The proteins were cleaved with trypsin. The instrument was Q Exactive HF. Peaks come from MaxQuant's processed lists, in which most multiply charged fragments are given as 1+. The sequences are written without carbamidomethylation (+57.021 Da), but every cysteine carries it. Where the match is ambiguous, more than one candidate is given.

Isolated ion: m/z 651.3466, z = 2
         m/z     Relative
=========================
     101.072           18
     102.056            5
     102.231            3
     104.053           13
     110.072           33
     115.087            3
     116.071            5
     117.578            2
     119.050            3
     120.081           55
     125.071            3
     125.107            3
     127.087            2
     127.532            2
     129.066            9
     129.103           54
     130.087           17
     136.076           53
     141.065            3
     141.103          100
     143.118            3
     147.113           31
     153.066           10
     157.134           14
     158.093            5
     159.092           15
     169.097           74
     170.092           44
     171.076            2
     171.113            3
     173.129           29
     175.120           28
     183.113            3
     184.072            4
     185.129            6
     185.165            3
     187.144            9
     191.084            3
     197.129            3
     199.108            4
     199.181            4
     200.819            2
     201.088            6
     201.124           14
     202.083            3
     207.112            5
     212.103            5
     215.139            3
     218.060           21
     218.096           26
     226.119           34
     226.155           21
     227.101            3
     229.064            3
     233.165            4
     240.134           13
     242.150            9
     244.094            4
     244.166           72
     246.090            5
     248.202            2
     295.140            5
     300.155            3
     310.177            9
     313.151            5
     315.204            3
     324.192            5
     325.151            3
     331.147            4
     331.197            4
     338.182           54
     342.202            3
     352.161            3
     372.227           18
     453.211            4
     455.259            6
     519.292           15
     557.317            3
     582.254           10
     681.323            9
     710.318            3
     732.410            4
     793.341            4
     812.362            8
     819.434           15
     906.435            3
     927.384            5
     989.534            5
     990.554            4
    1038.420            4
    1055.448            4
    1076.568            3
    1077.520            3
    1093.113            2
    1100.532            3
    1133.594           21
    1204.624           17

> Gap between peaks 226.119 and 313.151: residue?
The step is 87.032; serine (S) has residue mass 87.032 and matches it.

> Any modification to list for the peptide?
No modification to report.

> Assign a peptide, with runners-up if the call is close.
PAGSGLSNVFGAPK
P(correct): 99%

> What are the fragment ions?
{"internal AG-CO": 101.072, "imm(F)": 120.081, "internal AG": 129.066, "y1-H2O": 129.103, "y1-NH3": 130.087, "a2": 141.103, "internal GL-CO": 143.118, "y1": 147.113, "b2": 169.097, "internal GL": 171.113, "internal LS-CO": 173.129, "internal LS-H2O": 183.113, "internal SN-H2O": 184.072, "internal LS": 201.124, "internal SN": 202.083, "b3": 226.119, "y2-H2O": 226.155, "y2": 244.166, "b4-H2O": 295.140, "b4": 313.151, "y3": 315.204, "b5-H2O": 352.161, "y4": 372.227, "y5": 519.292, "y7": 732.410, "y8": 819.434, "y10": 989.534, "y11": 1076.568, "y12": 1133.594, "y13": 1204.624}

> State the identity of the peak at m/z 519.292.
m/z: 519.292 | Ion: y5 | Description: the last 5 residues (FGAPK), charge 1+

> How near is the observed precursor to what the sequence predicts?
The m/z calculates to 651.3461, so the error is +0.8 ppm.

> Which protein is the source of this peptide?
Nucleoporin Nup159/Nup146 N-terminal domain-containing protein (SMACR_04904, A0A8S8ZPS7), residues 738 to 751.

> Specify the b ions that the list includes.
b2, b3 and b4.